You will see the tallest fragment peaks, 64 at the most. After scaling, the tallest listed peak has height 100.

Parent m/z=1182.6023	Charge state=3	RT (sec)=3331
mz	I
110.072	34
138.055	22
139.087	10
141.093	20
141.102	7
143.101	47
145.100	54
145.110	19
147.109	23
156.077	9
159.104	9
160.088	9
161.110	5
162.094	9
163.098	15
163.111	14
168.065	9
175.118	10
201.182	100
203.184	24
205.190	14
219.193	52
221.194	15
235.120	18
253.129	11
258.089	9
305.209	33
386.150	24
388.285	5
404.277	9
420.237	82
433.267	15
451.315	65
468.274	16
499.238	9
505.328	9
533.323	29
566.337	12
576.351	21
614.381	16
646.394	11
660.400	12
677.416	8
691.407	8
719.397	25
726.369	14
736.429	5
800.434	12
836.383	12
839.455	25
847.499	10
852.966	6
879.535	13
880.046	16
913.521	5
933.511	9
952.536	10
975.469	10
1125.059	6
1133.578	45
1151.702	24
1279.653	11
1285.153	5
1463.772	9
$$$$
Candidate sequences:
* [+304.2054]-DIWK[+304.2054]PAPC[+57.0215]QIC[+57.0215]VC[+57.0215]DNGAILC[+57.0215]DK[+304.2054] 99%
Modified residues: an iTRAQ 8-plex tag on the N-terminus, an iTRAQ 8-plex tag on K4, carbamidomethylation on C8, carbamidomethylation on C11, carbamidomethylation on C13, carbamidomethylation on C20 and an iTRAQ 8-plex tag on K22
Chemical formula: C132[13C]21H249N40[15N]3O44S4
Explained intensity: 31%
Protein: Collagen alpha-2(V) chain (COL5A2, P05997)
Position in protein: 52-73
Precursor neutral mass: 3544.785 Da
Residues whose order the peaks leave open: P5-A6, P7-Q9, I10-A17
Peak assignments: [(305.21, "intact tag"), (420.24, "b1"), (451.32, "y1"), (505.33, "a2"), (533.32, "b2"), (566.34, "y2"), (576.35, "b4++"), (660.40, "b6++"), (691.41, "a3"), (719.40, "b3"), (726.37, "y3"), (839.46, "y4"), (852.97, "b9++"), (952.54, "y5"), (1151.70, "b4")]

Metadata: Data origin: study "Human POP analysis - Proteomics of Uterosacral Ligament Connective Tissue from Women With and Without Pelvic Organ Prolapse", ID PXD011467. Source species: Homo sapiens. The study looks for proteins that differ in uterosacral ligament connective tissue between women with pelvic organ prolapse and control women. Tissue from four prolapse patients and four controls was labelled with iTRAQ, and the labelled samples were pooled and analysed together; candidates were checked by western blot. Enzyme used for proteolysis: trypsin. Recorded on Q Exactive.